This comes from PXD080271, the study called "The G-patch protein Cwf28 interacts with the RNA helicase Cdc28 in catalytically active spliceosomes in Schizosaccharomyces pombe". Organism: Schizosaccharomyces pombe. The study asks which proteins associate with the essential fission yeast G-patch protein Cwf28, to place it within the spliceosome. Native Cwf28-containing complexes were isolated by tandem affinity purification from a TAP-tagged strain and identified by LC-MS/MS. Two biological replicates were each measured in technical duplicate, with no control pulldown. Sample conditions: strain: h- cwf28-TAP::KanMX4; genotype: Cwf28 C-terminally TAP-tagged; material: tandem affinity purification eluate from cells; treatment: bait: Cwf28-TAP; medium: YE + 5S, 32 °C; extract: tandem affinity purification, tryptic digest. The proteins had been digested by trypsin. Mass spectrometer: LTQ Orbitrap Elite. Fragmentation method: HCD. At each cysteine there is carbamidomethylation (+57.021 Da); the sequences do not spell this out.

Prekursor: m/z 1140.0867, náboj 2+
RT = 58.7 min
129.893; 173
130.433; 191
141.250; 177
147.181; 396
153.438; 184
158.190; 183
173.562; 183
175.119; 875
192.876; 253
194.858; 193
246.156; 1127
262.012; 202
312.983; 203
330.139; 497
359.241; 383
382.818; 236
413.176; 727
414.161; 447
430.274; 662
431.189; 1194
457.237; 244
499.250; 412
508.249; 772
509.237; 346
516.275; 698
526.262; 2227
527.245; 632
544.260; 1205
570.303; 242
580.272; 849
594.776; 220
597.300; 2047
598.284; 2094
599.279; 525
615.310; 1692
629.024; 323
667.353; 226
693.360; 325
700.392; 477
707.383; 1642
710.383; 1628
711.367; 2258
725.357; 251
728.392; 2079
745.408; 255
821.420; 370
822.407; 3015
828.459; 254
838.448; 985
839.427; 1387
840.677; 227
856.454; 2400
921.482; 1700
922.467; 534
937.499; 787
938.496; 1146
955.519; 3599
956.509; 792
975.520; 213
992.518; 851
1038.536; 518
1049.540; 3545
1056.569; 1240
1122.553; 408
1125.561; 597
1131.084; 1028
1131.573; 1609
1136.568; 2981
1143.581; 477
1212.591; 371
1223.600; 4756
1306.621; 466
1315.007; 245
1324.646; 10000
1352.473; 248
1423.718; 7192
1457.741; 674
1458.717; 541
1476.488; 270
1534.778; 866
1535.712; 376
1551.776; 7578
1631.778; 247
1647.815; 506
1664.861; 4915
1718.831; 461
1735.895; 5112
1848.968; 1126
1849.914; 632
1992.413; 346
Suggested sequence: SAGNTLALQVTSSGAVDYNAIAR (confidence 0.99)
Error: +1.5 ppm | Share of listed intensity explained: 81% | Cleavages seen: 18 of 22 | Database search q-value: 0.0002 | Source protein: Pre-mRNA-processing protein 45 (prp45, Q09882) | Location: 86-108 | Taxon: Schizosaccharomyces pombe
Fragment matches: 175.119: y1, 246.156: y2, 330.139: b4, 359.241: y3, 413.176: b5-H2O, 414.161: b5-NH3, 430.274: y4, 431.189: b5, 526.262: b6-H2O, 527.245: b6-NH3, 597.300: b7-H2O, 598.284: b7-NH3, 615.310: b7, 707.383: y6, 710.383: b8-H2O, 711.367: b8-NH3, 728.392: b8, 822.407: y7, 828.459: a9, 838.448: b9-H2O, 839.427: b9-NH3, 856.454: b9, 921.482: y8, 938.496: b10-NH3, 955.519: b10, 975.520: y19++, 992.518: y9, 1049.540: y10, 1056.569: b11, 1131.084: p-H2O++, 1131.573: p-NH3++, 1136.568: y11, 1223.600: y12, 1324.646: y13, 1423.718: y14, 1551.776: y15, 1664.861: y16, 1718.831: b18-NH3, 1735.895: y17, 1848.968: y18